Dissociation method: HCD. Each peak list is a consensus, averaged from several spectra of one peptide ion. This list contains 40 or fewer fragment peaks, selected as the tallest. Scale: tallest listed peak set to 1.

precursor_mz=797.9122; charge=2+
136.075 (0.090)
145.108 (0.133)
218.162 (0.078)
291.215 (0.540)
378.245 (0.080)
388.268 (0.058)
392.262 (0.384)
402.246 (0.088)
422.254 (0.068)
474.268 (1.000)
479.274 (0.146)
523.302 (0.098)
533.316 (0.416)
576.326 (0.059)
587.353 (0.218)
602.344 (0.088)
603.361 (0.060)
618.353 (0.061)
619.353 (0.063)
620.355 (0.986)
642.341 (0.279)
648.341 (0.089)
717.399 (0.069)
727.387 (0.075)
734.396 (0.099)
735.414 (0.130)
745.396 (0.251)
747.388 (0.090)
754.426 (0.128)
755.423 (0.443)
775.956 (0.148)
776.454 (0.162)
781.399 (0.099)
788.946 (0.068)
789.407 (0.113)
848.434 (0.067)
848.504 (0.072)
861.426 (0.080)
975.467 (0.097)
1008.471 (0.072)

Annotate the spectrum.
145.11,tag ion
218.16,a1
291.22,y1
392.26,y2
474.27,b3
523.30,y3
587.35,b4
602.34,y4-H2O
620.36,y4
734.40,y5
747.39,b5
848.43,y6
861.43,b6
975.47,b7
1008.47,y7

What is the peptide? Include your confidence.
[iTRAQ4plex]-TIDLC[Carbamidomethyl]NNPMTK[iTRAQ4plex]
Estimated confidence: 99%
Next best: none in contention